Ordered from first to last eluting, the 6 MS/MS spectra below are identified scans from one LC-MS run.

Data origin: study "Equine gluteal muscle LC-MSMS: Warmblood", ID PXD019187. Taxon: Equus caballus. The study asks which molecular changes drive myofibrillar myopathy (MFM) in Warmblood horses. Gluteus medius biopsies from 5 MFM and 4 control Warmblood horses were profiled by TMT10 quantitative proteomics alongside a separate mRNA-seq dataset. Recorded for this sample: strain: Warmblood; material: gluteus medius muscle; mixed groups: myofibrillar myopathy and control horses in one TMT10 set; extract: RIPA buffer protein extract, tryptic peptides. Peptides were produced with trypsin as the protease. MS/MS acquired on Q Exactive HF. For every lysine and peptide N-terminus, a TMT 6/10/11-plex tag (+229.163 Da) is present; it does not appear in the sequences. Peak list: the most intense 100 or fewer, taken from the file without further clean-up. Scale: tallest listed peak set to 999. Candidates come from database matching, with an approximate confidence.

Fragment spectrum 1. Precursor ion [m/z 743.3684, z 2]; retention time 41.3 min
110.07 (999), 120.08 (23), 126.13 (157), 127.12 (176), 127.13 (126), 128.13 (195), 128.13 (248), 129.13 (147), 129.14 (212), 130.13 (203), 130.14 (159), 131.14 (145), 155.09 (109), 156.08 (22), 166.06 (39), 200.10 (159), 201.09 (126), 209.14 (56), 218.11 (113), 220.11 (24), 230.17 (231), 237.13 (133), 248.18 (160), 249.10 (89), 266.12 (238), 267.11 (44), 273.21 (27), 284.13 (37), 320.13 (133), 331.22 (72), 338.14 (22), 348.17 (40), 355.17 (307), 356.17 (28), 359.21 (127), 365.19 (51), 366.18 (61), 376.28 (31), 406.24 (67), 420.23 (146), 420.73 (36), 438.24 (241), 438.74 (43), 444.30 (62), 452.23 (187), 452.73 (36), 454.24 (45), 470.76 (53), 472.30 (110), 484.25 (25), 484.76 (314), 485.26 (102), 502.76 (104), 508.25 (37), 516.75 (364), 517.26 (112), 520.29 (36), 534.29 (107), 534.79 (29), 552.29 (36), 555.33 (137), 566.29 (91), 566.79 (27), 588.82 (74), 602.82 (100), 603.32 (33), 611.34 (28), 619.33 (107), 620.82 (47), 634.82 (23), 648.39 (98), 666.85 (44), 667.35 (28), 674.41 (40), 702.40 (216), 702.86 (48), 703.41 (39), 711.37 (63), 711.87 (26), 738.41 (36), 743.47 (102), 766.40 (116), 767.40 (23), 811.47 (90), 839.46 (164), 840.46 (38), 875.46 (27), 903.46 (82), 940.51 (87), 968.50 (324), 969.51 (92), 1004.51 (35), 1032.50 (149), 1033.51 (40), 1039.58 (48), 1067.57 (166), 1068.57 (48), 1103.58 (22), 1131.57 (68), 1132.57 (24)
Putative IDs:
#1 ELM[+15.9949]FHEVHQA, 99%
Modifications: oxidation on M3
Chemical formula: C63[13C]4H101N16[15N]O19S
Precursor error: -4.2 ppm
Backbone bonds with an ion: 8 of 9
Protein's organism: Equus caballus
Interpreted peaks:
| m/z | ion |
|---|---|
| 110.07 | immonium H |
| 120.08 | immonium F |
| 126.13 | reporter |
| 127.12 | reporter |
| 127.13 | reporter |
| 128.13 | reporter |
| 128.13 | reporter |
| 129.13 | reporter |
| 129.14 | reporter |
| 130.13 | reporter |
| 130.14 | reporter |
| 131.14 | reporter |
| 200.10 | y2-H2O |
| 201.09 | y2-NH3 |
| 218.11 | y2 |
| 230.17 | intact tag |
| 331.22 | a1 |
| 338.14 | y3-NH3 |
| 348.17 | int. HEV-H2O |
| 355.17 | y3 |
| 356.17 | y3 iso1 |
| 359.21 | b1 |
| 365.19 | int. VHQ |
| 366.18 | int. HEV |
| 444.30 | a2 |
| 452.23 | b5²⁺ |
| 452.73 | b5²⁺ iso1 |
| 454.24 | y4 |
| 472.30 | b2 |
| 516.75 | b6²⁺ |
| 517.26 | b6²⁺ iso1 |
| 555.33 | b3-CH4SO |
| 566.29 | b7²⁺ |
| 566.79 | b7²⁺ iso1 |
| 619.33 | b3 |
| 634.82 | b8²⁺ |
| 702.40 | b4-CH4SO |
| 703.41 | b4-CH4SO iso1 |
| 711.37 | precursor-CH4SO²⁺ |
| 711.87 | precursor-CH4SO²⁺ iso1 |
| 738.41 | a4 |
| 766.40 | b4 |
| 767.40 | b4 iso1 |
| 839.46 | b5-CH4SO |
| 840.46 | b5-CH4SO iso1 |
| 875.46 | a5 |
| 903.46 | b5 |
| 968.50 | b6-CH4SO |
| 969.51 | b6-CH4SO iso1 |
| 1004.51 | a6 |
| 1032.50 | b6 |
| 1033.51 | b6 iso1 |
| 1067.57 | b7-CH4SO |
| 1068.57 | b7-CH4SO iso1 |
| 1103.58 | a7 |
| 1131.57 | b7 |
| 1132.57 | b7 iso1 |

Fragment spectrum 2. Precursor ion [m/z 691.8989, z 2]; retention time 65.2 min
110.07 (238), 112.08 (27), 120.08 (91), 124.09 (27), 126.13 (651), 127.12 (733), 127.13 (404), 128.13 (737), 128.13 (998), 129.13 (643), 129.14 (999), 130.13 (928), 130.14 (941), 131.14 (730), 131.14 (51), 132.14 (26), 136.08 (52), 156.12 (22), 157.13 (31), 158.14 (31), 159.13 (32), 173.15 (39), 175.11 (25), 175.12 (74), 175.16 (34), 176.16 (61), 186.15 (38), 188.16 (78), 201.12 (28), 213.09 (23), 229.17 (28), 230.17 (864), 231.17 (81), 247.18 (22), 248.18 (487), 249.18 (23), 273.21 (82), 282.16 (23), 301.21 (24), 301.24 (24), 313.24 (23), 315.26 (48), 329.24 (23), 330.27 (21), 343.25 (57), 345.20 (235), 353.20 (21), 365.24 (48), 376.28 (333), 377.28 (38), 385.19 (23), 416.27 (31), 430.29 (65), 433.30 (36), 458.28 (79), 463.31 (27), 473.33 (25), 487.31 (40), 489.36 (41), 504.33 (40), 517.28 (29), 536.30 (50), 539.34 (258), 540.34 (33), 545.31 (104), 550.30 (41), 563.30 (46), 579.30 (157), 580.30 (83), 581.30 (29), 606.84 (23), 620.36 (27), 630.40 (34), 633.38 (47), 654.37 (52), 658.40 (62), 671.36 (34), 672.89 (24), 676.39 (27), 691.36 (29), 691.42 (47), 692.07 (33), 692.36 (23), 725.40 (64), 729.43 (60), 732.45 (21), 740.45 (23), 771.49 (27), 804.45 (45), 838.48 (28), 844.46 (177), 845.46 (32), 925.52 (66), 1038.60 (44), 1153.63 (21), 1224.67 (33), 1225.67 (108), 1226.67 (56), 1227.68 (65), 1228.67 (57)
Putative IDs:
#1 DISLADYK, 99%
Modifications: only the fixed ones
Chemical formula: C57[13C]8H105N11[15N]2O19
Precursor error: -1.9 ppm
Backbone bonds with an ion: 7 of 7
Protein's organism: Equus caballus
Interpreted peaks:
| m/z | ion |
|---|---|
| 126.13 | reporter |
| 127.12 | reporter |
| 127.13 | reporter |
| 128.13 | reporter |
| 128.13 | reporter |
| 129.13 | reporter |
| 129.14 | reporter |
| 130.13 | reporter |
| 130.14 | reporter |
| 131.14 | reporter |
| 131.14 | reporter |
| 132.14 | reporter iso1 |
| 136.08 | immonium Y |
| 230.17 | intact tag |
| 231.17 | intact tag iso1 |
| 345.20 | b1 |
| 376.28 | y1 |
| 377.28 | y1 iso1 |
| 430.29 | a2 |
| 458.28 | b2 |
| 539.34 | y2 |
| 540.34 | y2 iso1 |
| 545.31 | b3 |
| 630.40 | a4 |
| 654.37 | y3 |
| 658.40 | b4 |
| 725.40 | y4 |
| 729.43 | b5 |
| 838.48 | y5 |
| 844.46 | b6 |
| 845.46 | b6 iso1 |
| 925.52 | y6 |
| 1038.60 | y7 |

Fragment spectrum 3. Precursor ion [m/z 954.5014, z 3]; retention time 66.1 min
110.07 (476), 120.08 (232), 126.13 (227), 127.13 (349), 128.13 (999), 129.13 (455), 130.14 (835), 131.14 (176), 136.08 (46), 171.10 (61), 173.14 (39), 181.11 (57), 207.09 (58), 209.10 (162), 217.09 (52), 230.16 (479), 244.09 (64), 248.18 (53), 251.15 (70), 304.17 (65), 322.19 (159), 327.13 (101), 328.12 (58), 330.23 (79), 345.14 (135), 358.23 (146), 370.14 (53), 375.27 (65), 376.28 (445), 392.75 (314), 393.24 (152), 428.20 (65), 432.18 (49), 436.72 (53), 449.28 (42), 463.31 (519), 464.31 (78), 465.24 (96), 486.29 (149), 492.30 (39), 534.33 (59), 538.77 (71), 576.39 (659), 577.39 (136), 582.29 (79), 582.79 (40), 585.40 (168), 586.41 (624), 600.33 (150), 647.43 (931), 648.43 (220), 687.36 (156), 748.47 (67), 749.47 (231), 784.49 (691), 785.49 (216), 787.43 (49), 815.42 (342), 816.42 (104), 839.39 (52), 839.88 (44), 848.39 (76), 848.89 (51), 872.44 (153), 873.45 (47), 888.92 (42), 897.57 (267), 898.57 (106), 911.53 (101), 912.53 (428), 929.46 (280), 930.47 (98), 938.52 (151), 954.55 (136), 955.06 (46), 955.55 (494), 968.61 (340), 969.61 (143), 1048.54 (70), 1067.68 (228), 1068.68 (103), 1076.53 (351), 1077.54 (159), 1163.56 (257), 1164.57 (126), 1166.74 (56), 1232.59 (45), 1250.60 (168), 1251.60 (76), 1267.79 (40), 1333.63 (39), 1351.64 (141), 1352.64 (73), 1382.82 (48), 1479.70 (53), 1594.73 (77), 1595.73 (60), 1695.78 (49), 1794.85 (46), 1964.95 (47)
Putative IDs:
#1 QQNSQGGFSSTQDTVVALHALSK, 99%
Modifications: only the fixed ones
Chemical formula: C117[13C]8H203N33[15N]2O41
Precursor error: -9.1 ppm
Backbone bonds with an ion: 22 of 22
Protein's organism: Equus caballus
Interpreted peaks:
| m/z | ion |
|---|---|
| 110.07 | immonium H |
| 120.08 | immonium F |
| 126.13 | reporter |
| 127.13 | reporter |
| 128.13 | reporter |
| 129.13 | reporter |
| 130.14 | reporter |
| 131.14 | reporter |
| 209.10 | int. HA |
| 244.09 | int. QD |
| 251.15 | int. LH |
| 322.19 | int. ALH |
| 327.13 | int. TQD-H2O |
| 330.23 | a1 |
| 345.14 | int. TQD |
| 358.23 | b1 |
| 376.28 | y1 |
| 392.75 | y5²⁺ |
| 463.31 | y2 |
| 464.31 | y2 iso1 |
| 486.29 | b2 |
| 576.39 | y3 |
| 577.39 | y3 iso1 |
| 600.33 | b3 |
| 647.43 | y4 |
| 648.43 | y4 iso1 |
| 687.36 | b4 |
| 784.49 | y5 |
| 785.49 | y5 iso1 |
| 787.43 | a5 |
| 815.42 | b5 |
| 816.42 | b5 iso1 |
| 872.44 | b6 |
| 873.45 | b6 iso1 |
| 897.57 | y6 |
| 929.46 | b7 |
| 930.47 | b7 iso1 |
| 968.61 | y7 |
| 969.61 | y7 iso1 |
| 1048.54 | a8 |
| 1067.68 | y8 |
| 1068.68 | y8 iso1 |
| 1076.53 | b8 |
| 1077.54 | b8 iso1 |
| 1163.56 | b9 |
| 1164.57 | b9 iso1 |
| 1166.74 | y9 |
| 1232.59 | b10-H2O |
| 1250.60 | b10 |
| 1251.60 | b10 iso1 |
| 1267.79 | y10 |
| 1333.63 | b11-H2O |
| 1351.64 | b11 |
| 1352.64 | b11 iso1 |
| 1382.82 | y11 |
| 1479.70 | b12 |
| 1594.73 | b13 |
| 1595.73 | b13 iso1 |
| 1695.78 | b14 |
| 1794.85 | b15 |
| 1964.95 | b17 |

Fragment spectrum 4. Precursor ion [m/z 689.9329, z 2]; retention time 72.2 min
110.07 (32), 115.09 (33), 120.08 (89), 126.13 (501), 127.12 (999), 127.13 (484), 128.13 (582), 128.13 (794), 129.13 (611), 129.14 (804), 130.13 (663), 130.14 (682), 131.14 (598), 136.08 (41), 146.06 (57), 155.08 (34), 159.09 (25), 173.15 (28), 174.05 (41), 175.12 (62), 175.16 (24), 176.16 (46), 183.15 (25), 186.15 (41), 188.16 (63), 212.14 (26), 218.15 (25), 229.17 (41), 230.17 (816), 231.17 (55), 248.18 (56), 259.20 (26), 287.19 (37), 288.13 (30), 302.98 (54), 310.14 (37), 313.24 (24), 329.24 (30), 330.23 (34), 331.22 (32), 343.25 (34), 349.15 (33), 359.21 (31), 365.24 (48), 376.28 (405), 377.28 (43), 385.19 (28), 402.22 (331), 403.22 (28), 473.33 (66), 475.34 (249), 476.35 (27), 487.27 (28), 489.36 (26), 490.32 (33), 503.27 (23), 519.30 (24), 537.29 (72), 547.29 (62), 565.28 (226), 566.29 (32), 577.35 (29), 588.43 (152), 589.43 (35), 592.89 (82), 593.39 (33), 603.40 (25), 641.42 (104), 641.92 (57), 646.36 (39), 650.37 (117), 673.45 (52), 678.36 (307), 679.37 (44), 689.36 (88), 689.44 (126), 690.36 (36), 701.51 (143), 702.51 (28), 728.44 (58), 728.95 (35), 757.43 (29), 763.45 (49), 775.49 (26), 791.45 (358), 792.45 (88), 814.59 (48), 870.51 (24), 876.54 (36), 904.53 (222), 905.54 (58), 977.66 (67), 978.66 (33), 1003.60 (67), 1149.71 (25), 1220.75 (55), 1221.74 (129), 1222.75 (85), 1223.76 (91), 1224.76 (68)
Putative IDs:
#1 GDYILIVK, 99%
Modifications: only the fixed ones
Chemical formula: C60[13C]8H113N11[15N]2O16
Precursor error: -9.0 ppm
Backbone bonds with an ion: 7 of 7
Protein's organism: Equus caballus
Interpreted peaks:
| m/z | ion |
|---|---|
| 126.13 | reporter |
| 127.12 | reporter |
| 127.13 | reporter |
| 128.13 | reporter |
| 128.13 | reporter |
| 129.13 | reporter |
| 129.14 | reporter |
| 130.13 | reporter |
| 130.14 | reporter |
| 131.14 | reporter |
| 136.08 | immonium Y |
| 230.17 | intact tag |
| 231.17 | intact tag iso1 |
| 259.20 | a1 |
| 287.19 | b1 |
| 376.28 | y1 |
| 377.28 | y1 iso1 |
| 402.22 | b2 |
| 403.22 | b2 iso1 |
| 475.34 | y2 |
| 476.35 | y2 iso1 |
| 537.29 | a3 |
| 565.28 | b3 |
| 566.29 | b3 iso1 |
| 588.43 | y3 |
| 589.43 | y3 iso1 |
| 650.37 | a4 |
| 678.36 | b4 |
| 679.37 | b4 iso1 |
| 701.51 | y4 |
| 702.51 | y4 iso1 |
| 763.45 | a5 |
| 791.45 | b5 |
| 792.45 | b5 iso1 |
| 814.59 | y5 |
| 876.54 | a6 |
| 904.53 | b6 |
| 905.54 | b6 iso1 |
| 977.66 | y6 |
| 978.66 | y6 iso1 |
| 1003.60 | b7 |

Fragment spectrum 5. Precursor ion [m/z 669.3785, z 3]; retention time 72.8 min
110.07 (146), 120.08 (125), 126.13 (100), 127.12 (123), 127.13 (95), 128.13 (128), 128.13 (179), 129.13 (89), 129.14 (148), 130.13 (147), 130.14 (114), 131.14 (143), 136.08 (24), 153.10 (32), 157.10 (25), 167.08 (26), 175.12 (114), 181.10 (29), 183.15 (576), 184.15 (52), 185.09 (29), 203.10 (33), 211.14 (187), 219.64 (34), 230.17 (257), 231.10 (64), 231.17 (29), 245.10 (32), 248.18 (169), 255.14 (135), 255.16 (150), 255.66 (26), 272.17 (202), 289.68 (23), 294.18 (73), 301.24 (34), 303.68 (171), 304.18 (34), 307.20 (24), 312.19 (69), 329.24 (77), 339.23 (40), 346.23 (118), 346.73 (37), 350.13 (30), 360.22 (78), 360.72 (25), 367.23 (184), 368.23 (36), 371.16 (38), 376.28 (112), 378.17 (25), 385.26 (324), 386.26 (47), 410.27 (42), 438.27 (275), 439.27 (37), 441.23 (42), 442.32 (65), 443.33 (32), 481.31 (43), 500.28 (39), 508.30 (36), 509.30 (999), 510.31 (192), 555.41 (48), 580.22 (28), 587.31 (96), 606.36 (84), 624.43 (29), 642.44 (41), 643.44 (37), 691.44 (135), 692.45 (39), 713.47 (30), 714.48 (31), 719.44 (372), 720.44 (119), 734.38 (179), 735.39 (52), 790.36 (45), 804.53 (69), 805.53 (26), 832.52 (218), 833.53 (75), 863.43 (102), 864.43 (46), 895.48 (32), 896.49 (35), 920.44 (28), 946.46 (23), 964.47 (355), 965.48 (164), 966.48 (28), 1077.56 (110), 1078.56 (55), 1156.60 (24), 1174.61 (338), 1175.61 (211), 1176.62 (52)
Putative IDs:
#1 HAAPILPITEFSDIPR, 99%
Modifications: only the fixed ones
Chemical formula: C90[13C]4H149N22[15N]O25
Precursor error: -3.1 ppm
Backbone bonds with an ion: 15 of 15
Interpreted peaks:
| m/z | ion |
|---|---|
| 110.07 | immonium H |
| 120.08 | immonium F |
| 126.13 | reporter |
| 127.12 | reporter |
| 127.13 | reporter |
| 128.13 | reporter |
| 128.13 | reporter |
| 129.13 | reporter |
| 129.14 | reporter |
| 130.13 | reporter |
| 130.14 | reporter |
| 131.14 | reporter |
| 175.12 | y1 |
| 183.15 | int. PI-CO |
| 184.15 | int. PI-CO iso1 |
| 203.10 | int. TE-CO |
| 211.14 | int. PI |
| 219.64 | b2²⁺ |
| 230.17 | intact tag |
| 231.10 | int. TE |
| 231.17 | intact tag iso1 |
| 255.14 | y2-NH3 |
| 255.16 | b3²⁺ |
| 255.66 | b3²⁺ iso1 |
| 272.17 | y2 |
| 294.18 | int. PIT-H2O |
| 303.68 | b4²⁺ |
| 304.18 | b4²⁺ iso1 |
| 312.19 | int. PIT |
| 339.23 | a1 |
| 350.13 | int. FSD |
| 360.22 | b5²⁺ |
| 360.72 | b5²⁺ iso1 |
| 367.23 | b1 |
| 368.23 | b1 iso1 |
| 378.17 | int. TEF |
| 385.26 | y3 |
| 386.26 | y3 iso1 |
| 410.27 | a2 |
| 438.27 | b2 |
| 439.27 | b2 iso1 |
| 441.23 | int. PITE |
| 481.31 | a3 |
| 500.28 | y4 |
| 509.30 | b3 |
| 510.31 | b3 iso1 |
| 587.31 | y5 |
| 606.36 | b4 |
| 691.44 | a5 |
| 692.45 | a5 iso1 |
| 719.44 | b5 |
| 720.44 | b5 iso1 |
| 734.38 | y6 |
| 735.39 | y6 iso1 |
| 804.53 | a6 |
| 805.53 | a6 iso1 |
| 832.52 | b6 |
| 833.53 | b6 iso1 |
| 863.43 | y7 |
| 864.43 | y7 iso1 |
| 946.46 | y8-H2O |
| 964.47 | y8 |
| 965.48 | y8 iso1 |
| 966.48 | y8 iso2 |
| 1077.56 | y9 |
| 1078.56 | y9 iso1 |
| 1156.60 | y10-H2O |
| 1174.61 | y10 |
| 1175.61 | y10 iso1 |
| 1176.62 | y10 iso2 |

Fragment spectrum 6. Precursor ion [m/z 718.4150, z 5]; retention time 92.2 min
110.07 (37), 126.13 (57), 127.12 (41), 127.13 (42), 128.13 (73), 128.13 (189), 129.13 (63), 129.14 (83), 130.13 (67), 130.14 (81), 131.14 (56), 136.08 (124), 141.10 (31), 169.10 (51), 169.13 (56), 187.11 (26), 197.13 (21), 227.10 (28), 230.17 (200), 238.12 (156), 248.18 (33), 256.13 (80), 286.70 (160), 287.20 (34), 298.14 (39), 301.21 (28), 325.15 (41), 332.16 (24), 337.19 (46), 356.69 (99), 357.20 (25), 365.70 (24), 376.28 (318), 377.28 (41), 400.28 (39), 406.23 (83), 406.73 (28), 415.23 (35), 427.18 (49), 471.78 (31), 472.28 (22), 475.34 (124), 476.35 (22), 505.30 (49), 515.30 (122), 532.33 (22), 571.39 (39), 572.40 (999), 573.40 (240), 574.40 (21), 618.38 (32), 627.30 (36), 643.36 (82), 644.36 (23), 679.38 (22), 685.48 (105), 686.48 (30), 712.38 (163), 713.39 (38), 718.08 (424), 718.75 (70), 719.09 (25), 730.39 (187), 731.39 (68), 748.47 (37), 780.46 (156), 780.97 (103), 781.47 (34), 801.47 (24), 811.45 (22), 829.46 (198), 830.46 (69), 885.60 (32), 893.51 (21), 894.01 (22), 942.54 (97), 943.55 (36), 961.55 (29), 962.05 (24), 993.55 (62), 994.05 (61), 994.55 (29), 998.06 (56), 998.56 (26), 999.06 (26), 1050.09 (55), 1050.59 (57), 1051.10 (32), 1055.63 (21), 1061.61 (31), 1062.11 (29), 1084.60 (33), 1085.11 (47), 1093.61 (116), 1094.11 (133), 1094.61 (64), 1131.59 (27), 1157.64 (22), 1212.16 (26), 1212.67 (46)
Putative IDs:
#1 AVDQSVLLM[+15.9949]KPEAELSPASVYSLLPVK, 99%
Modifications: oxidation on M9
Chemical formula: C155[13C]12H278N33[15N]3O47S
Precursor error: -3.3 ppm
Backbone bonds with an ion: 18 of 26
Protein's organism: Equus caballus
Interpreted peaks:
| m/z | ion |
|---|---|
| 126.13 | reporter |
| 127.12 | reporter |
| 127.13 | reporter |
| 128.13 | reporter |
| 128.13 | reporter |
| 129.13 | reporter |
| 129.14 | reporter |
| 130.13 | reporter |
| 130.14 | reporter |
| 131.14 | reporter |
| 136.08 | immonium Y |
| 141.10 | int. PA-CO |
| 169.10 | int. PA |
| 169.13 | int. PV-CO |
| 187.11 | int. SV |
| 197.13 | int. PV |
| 227.10 | int. PE |
| 230.17 | intact tag |
| 238.12 | int. SPA-H2O |
| 256.13 | int. SPA |
| 286.70 | y3²⁺ |
| 287.20 | y3²⁺ iso1 |
| 298.14 | int. PEA |
| 301.21 | b1 |
| 376.28 | y1 |
| 377.28 | y1 iso1 |
| 400.28 | b2 |
| 427.18 | int. PEAE |
| 475.34 | y2 |
| 476.35 | y2 iso1 |
| 505.30 | int. M[+15.9949]K |
| 515.30 | b3 |
| 572.40 | y3 |
| 573.40 | y3 iso1 |
| 574.40 | y3 iso2 |
| 618.38 | int. LM[+15.9949]K |
| 627.30 | int. PEAELS |
| 643.36 | b4 |
| 644.36 | b4 iso1 |
| 685.48 | y4 |
| 686.48 | y4 iso1 |
| 712.38 | b5-H2O |
| 713.39 | b5-H2O iso1 |
| 730.39 | b5 |
| 731.39 | int. M[+15.9949]KPE |
| 780.46 | b10²⁺ |
| 780.97 | b10²⁺ iso1 |
| 781.47 | b10²⁺ iso2 |
| 801.47 | a6 |
| 811.45 | b6-H2O |
| 829.46 | b6 |
| 830.46 | b6 iso1 |
| 885.60 | y6 |
| 893.51 | b12²⁺ |
| 894.01 | b12²⁺ iso1 |
| 942.54 | b7 |
| 943.55 | b7 iso1 |
| 993.55 | b14²⁺ |
| 994.05 | b14²⁺ iso1 |
| 994.55 | b14²⁺ iso2 |
| 1050.09 | b15²⁺ |
| 1050.59 | b15²⁺ iso1 |
| 1051.10 | b15²⁺ iso2 |
| 1055.63 | b8 |
| 1084.60 | b16-H2O²⁺ |
| 1085.11 | b16-H2O²⁺ iso1 |
| 1093.61 | b16²⁺ |
| 1094.11 | b16²⁺ iso1 |
| 1094.61 | b16²⁺ iso2 |
| 1212.16 | b19-H2O²⁺ |
| 1212.67 | b19-NH3²⁺ |